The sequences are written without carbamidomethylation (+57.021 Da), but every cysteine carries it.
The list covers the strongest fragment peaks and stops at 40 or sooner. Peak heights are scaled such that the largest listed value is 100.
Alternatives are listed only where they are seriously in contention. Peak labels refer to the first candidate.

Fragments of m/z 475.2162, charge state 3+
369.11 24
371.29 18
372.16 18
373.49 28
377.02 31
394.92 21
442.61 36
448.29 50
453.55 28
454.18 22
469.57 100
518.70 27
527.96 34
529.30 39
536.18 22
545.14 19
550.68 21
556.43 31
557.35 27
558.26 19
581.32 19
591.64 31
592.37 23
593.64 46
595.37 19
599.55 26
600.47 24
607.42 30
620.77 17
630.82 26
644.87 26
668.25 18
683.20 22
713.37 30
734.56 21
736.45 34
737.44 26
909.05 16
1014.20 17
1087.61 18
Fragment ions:
y4 607.42
y5 736.45
y5++ 369.11
y7++ 454.18
y8++ 518.70
y9++ 591.64
b3-H2O 371.29
precursor-H2O+++ 469.57
Putative peptide: QLM(+15.99)EGLEYCHK (prob. 0.90)
Precursor error: -0.3 ppm; Explained intensity: 26%; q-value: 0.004; Taxon: Homo sapiens; Observed mass: 1422.627 Da

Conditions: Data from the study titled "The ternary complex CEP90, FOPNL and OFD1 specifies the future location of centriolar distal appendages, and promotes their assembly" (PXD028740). Material from Homo sapiens was analysed. The sample: strain: HEK293 Flp-In T-REx; material: centrosome-nucleus complexes; extract: streptavidin pull-down (BioID). Proteins were proteolysed with trypsin. Instrument and fragmentation method: Orbitrap Fusion, CID. Fragments were measured at unit resolution, so match them within 0.5 m/z.